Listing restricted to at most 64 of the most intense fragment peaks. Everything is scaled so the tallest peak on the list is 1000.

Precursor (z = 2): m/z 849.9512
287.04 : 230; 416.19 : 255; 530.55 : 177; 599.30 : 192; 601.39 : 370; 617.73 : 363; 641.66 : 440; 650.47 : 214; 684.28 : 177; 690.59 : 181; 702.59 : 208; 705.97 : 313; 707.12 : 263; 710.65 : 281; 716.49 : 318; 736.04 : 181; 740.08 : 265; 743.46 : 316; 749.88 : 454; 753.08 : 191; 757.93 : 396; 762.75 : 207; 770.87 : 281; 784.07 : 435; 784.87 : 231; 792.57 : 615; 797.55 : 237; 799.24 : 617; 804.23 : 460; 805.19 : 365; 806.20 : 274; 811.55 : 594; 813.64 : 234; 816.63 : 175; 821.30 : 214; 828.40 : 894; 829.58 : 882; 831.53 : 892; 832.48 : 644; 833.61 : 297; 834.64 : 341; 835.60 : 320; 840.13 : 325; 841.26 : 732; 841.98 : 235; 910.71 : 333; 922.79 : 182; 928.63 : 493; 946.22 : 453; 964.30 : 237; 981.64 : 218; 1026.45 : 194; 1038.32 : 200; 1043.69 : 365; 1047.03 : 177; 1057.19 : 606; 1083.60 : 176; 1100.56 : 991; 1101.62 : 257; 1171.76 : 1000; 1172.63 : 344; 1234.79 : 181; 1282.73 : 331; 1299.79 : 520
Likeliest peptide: TGQIQAGDVIDANKIR [90%]
Theoretical neutral mass: 1697.9060 Da
Precursor error: -10.7 ppm
Share of listed intensity explained: 30%
Backbone bonds with an ion: 9 of 15
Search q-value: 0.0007
Protein's organism: Mesomycoplasma hyopneumoniae
Residues the ladder does not order: T1-I4, N13-R16
Ion assignments: [(1171.76, "y11"), (1100.56, "y10"), (829.58, "y7"), (841.26, "parent-H2O(2+)"), (1299.79, "y12"), (928.63, "y8"), (601.39, "y5"), (1043.69, "y9"), (1172.63, "y11 isotope"), (716.49, "y6"), (1101.62, "y10 isotope"), (650.47, "y12(2+)"), (599.30, "b6"), (530.55, "y4"), (1083.60, "y10-NH3")]

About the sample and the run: Organisms in this study: Mesomycoplasma hyopneumoniae J and Mesomycoplasma hyopneumoniae 7448. The sample: strain: 7448; treatment: control (no stress). The peptides come from proteins digested with trypsin. The measurements used LTQ Orbitrap Elite as the mass spectrometer and CID for fragmentation. Fragments were measured at unit resolution, so match them within 0.5 m/z.